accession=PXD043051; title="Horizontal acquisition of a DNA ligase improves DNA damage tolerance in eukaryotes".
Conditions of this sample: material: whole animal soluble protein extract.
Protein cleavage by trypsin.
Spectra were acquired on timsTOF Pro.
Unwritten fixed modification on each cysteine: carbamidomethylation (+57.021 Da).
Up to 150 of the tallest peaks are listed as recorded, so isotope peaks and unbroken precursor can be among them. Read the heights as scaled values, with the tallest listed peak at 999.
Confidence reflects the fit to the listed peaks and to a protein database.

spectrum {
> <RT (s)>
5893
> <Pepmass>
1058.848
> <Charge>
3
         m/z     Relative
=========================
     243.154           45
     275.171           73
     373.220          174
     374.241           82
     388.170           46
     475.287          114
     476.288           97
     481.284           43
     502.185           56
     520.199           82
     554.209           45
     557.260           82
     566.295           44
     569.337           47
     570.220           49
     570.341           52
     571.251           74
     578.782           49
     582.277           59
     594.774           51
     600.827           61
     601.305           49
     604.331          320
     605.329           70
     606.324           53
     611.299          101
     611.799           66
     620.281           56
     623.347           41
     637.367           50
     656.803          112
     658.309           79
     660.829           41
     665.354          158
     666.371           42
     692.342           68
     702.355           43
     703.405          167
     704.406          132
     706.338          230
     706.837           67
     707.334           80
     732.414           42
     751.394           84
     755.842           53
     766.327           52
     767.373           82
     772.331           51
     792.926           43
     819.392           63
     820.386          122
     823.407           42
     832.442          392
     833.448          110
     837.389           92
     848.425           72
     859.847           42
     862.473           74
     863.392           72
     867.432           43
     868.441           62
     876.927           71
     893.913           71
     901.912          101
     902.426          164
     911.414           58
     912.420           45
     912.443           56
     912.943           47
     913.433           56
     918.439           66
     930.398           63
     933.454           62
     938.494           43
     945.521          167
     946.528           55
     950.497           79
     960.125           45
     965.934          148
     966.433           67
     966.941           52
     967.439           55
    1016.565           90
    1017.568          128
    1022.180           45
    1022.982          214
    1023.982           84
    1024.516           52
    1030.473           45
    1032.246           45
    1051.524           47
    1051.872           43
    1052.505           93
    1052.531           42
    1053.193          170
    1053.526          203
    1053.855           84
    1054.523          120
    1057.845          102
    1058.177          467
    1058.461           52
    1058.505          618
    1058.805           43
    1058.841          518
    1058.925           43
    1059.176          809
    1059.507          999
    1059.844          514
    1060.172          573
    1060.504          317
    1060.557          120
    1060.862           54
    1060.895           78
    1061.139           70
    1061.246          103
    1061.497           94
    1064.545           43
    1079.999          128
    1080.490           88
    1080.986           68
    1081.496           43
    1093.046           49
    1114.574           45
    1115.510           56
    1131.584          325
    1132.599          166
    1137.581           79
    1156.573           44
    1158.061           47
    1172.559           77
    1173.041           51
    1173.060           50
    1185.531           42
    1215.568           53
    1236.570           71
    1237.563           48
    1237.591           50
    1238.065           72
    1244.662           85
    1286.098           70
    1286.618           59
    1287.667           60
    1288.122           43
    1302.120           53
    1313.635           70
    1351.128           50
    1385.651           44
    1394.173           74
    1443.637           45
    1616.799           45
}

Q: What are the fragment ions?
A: y2 at 275.17, y3 at 374.24, y4 at 475.29, internal FDQE at 520.20, b5 at 566.30, y5 at 604.33, y5 M+1 at 605.33, a6 at 637.37, b11(2+) at 656.80, b6 at 665.35, y6 at 703.41, y6 M+1 at 704.41, b12(2+) at 706.34, b12(2+) M+1 at 706.84, b12(2+) M+2 at 707.33, y13(2+) at 751.39, y7 at 832.44, y7 M+1 at 833.45, b14(2+) at 837.39, b8 at 911.41, b8 M+1 at 912.42, y8 at 945.52, y8 M+1 at 946.53, b16(2+) at 965.93, b16(2+) M+1 at 966.43, b16(2+) M+2 at 966.94, b16(2+) M+3 at 967.44, y9 at 1016.57, b9 at 1024.52, p-17(3+) at 1053.19, p-17(3+) M+1 at 1053.53, p-17(3+) M+2 at 1053.86, p(3+) at 1058.84, p(3+) M+1 at 1059.18, p(3+) M+2 at 1059.51, p(3+) M+3 at 1059.84, b18(2+) at 1080.00, y10-17 at 1114.57, b19(2+) at 1115.51, y10 at 1131.58, b21(2+) at 1236.57, y11 at 1244.66, b22(2+) at 1286.10, y14 at 1616.80

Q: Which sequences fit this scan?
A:
  IHESVVMDLCQVFDQELDALEVETVQK (confidence 99%)

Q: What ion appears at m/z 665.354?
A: The peak at m/z 665.354 belongs to b6, i.e. the first 6 residues (IHESVV), charge 1+.

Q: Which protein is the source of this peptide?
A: Pre-mRNA-processing-splicing factor 8 (KXQ929_LOCUS34769, A0A819V8F3, Adineta steineri), residues 1495 to 1521; the same sequence is also encoded elsewhere (other genes: 5).

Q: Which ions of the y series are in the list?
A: y2, y3, y4, y5, y6, y7, y8, y9, y10, y11, y13 and y14.